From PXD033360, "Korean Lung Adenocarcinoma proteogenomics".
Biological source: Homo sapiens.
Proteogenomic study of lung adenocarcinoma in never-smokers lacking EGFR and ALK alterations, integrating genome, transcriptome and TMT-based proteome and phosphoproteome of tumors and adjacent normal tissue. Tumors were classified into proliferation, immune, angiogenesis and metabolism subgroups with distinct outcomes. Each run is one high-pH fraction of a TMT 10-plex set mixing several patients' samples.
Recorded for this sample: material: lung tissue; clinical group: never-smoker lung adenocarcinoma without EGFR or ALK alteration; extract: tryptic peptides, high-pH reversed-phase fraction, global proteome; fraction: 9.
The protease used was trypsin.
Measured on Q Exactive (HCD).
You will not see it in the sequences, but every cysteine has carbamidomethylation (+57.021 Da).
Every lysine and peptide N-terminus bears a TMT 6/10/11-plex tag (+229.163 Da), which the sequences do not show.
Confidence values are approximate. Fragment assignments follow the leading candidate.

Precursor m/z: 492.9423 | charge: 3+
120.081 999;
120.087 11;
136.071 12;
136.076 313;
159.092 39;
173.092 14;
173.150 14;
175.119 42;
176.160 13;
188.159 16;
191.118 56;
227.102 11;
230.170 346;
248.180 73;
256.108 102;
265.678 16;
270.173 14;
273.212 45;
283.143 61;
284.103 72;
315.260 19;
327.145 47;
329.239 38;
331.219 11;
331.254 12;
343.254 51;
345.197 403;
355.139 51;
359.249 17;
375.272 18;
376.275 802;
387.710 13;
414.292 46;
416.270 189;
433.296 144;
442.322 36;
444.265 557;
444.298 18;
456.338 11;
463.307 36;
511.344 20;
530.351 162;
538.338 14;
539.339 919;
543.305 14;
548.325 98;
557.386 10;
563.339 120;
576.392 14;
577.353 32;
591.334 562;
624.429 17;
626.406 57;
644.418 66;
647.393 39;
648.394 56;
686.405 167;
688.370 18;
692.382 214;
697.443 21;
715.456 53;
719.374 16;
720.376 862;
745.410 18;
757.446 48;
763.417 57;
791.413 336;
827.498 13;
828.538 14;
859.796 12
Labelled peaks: 120.081 (F immonium); 539.339 (y2); 720.376 (b4); 376.275 (y1); 591.334 (b3); 444.265 (b2); 345.197 (b1); 230.170 (whole tag); 791.413 (b5); 136.076 (Y immonium); 692.382 (a4); 416.270 (a2); 686.405 (y3); 563.339 (a3); 763.417 (a5); 757.446 (y4); 359.249 (y1-NH3); 270.173 (y2++)
Top hit: DVFEAFYK, 0.99
Modified residues: only the fixed ones
Backbone bonds with an ion: 7 of 7
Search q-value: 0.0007
Order not shown by the fragments: none